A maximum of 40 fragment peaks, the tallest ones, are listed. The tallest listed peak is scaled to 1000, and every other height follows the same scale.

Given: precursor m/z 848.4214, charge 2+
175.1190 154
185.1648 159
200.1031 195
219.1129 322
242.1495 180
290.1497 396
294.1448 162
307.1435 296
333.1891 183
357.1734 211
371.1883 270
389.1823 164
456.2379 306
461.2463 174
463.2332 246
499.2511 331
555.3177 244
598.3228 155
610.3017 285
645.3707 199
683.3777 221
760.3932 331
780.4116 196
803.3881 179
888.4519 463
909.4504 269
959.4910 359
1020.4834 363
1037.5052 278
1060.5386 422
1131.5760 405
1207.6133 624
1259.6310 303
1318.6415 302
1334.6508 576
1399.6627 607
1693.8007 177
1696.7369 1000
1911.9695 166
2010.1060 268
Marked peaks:
307.1435: y2 +C[+57.0215]K
463.2332: y4 +GV
610.3017: y5 +F
780.4116: y7 +GL
909.4504: y8 +E
1037.5052: y9 +Q
1207.6133: y11 +GL
219.1129: b2 +FA
290.1497: b3 +A
389.1823: y3-NH3
1020.4834: y9-NH3
1318.6415: y12-NH3
Sequence: FAAAQGLQEGLFGVC[+57.0215]K [fairly confident, 90%]
PTMs: carbamidomethylation on C15; Share of listed intensity explained: 31%; Backbone bonds with an ion: 9 of 15; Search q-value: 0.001; Observed mass: 1694.828 Da; Stretches of unproven order: F1-A2, A4-Q5, G6-L7, G10-L11, G13-V14, C15-K16

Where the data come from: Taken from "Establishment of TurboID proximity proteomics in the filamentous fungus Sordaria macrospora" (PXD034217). Organism of origin: Sordaria macrospora. Sample details: material: mycelium; medium: Sordaria Westergaard's medium with 50 nM biotin and 40 mg/L arginine; time: 4 days growth; treatment: biotin boost 10 µM, 30 min; extract: biotin affinity purification (Strep-Tactin). Protease used: trypsin. Instrument = Q Exactive HF. Charge deconvolution was applied to those fragments whose charge was readable.